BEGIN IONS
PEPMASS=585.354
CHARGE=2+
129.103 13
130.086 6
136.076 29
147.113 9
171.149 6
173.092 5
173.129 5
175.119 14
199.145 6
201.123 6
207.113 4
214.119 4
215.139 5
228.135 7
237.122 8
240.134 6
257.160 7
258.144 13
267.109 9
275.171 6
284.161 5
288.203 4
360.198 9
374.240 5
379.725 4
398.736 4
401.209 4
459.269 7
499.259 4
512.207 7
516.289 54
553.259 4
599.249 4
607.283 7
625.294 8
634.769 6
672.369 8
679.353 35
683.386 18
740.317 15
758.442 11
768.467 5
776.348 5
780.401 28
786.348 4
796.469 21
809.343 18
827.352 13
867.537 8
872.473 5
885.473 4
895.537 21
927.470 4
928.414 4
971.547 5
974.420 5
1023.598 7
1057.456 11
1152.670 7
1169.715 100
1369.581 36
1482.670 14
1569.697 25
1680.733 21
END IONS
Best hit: (+27.99)-RGIAGTVLVQK [very weak] / RGIAGT(+27.99)VLVQK [very weak]
Precursor neutral mass: 1168.693 Da
Fragment ions under the best match:
129.103  y1-H2O
130.086  y1-NH3
147.113  y1
257.160  y2-H2O
258.144  y2-NH3
275.171  y2
374.240  y3
398.736  b8²⁺
683.386  b7
796.469  b8
867.537  a9
895.537  b9
1023.598  b10

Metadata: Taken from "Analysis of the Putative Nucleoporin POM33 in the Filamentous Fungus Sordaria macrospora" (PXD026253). Sample from Sordaria macrospora. Sample conditions: material: mycelium; medium: biomalt maize medium (BMM), liquid; time: 3 days growth; extract: anti-TagRFP-T pulldown, in-gel tryptic digest. Proteins were cut into peptides with trypsin. Source instrument: Q Exactive HF. The software merged each recognised isotope cluster into one peak at charge 1.